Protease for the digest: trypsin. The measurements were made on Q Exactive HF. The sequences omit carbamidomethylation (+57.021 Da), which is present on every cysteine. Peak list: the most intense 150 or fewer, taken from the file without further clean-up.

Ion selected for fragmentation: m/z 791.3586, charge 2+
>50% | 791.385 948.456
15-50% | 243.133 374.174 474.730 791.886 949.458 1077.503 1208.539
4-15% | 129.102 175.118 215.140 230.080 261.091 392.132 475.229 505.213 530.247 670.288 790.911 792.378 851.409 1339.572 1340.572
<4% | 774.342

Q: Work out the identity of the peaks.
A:
| m/z | ion |
|---|---|
| 175.118 | y1 +R |
| 851.409 | y7 |
| 948.456 | y8 +P |
| 474.730 | y8(2+) |
| 1077.503 | y9 +E |
| 1208.539 | y10 +M |
| 1339.572 | y11 +M |
| 670.288 | y11(2+) |
| 243.133 | b2 +LE |
| 374.174 | b3 +M |
| 505.213 | b4 +M |
| 530.247 | y9-H2O(2+) |
| 215.140 | a2 |
| 261.091 | internal EM |
| 392.132 | internal EMM |
| 475.229 | y8(2+) M+1 |
| 949.458 | y8 M+1 |
| 1340.572 | y11 M+1 |

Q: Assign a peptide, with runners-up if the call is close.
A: LEMMEPCSSVKDR
Probability: 99%

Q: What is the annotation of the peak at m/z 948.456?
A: The signal at m/z 948.456 corresponds to y8, namely the last 8 residues (PCSSVKDR), charge 1+.

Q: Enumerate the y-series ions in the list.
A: y1, y7, y8, y9, y10 and y11.

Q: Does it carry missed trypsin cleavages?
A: Missed after K11; count 1.

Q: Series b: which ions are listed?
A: b2, b3 and b4.